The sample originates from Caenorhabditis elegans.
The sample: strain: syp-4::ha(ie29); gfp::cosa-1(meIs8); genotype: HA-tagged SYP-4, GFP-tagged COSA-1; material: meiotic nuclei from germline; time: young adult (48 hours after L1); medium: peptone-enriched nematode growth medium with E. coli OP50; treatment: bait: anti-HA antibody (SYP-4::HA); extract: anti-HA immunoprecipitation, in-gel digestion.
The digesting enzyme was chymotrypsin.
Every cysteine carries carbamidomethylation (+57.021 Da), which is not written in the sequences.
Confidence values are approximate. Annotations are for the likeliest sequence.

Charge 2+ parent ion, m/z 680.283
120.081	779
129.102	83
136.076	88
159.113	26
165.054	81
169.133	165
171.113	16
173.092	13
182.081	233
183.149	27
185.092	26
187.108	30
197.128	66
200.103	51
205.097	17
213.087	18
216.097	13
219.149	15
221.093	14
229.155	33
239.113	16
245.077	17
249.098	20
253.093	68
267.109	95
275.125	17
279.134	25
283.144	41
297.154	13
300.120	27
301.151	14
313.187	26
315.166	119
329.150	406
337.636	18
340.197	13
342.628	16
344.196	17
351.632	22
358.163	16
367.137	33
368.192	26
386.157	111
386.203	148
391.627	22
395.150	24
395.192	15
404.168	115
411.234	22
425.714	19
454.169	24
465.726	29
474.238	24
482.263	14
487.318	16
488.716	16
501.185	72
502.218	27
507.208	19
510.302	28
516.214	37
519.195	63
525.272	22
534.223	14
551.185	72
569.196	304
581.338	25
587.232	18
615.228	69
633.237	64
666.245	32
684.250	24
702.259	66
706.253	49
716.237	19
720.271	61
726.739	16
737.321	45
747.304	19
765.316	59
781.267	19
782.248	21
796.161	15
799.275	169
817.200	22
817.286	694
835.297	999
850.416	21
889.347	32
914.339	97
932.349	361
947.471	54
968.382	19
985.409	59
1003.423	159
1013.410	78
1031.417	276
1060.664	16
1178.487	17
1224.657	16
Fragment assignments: y1 +Y 182.081 | y2 +F 329.150 | y4 +PV 525.272 | b2 +EH 267.109 | b3 +H 404.168 | b4 +D 519.195 | b5 +N 633.237 | b6 +S 720.271 | b7 +D 835.297 | b8 +P 932.349 | b9 +V 1031.417 | b9++ 516.214 | b10 +F 1178.487 | b2-H2O 249.098 | b3-H2O 386.157 | b4-H2O 501.185 | b5-H2O 615.228 | b6-H2O 702.259 | b6-H2O++ 351.632 | b7-H2O 817.286 | b8-H2O 914.339 | b9-H2O 1013.410 | b9-H2O++ 507.208 | a2 239.113 | a9 1003.423 | int PV-CO 169.133 | int DP-CO 185.092 | int PV 197.128 | int DP 213.087 | int HD 253.093 | int HH 275.125 | int SDP 300.120 | int PVF 344.196 | int HDN 367.137 | int HDNS 454.169 | imm(F) 120.081 | imm(Y) 136.076
Peptide: EHHDNSDPVFY
Estimated probability: 99%
Lower-ranked matches: none
Mods: none
Theoretical neutral mass: 1358.5527 Da
Cleavages seen: 9 of 10
Neutral mass: 1358.551 Da
Order not shown by the fragments: E1-H2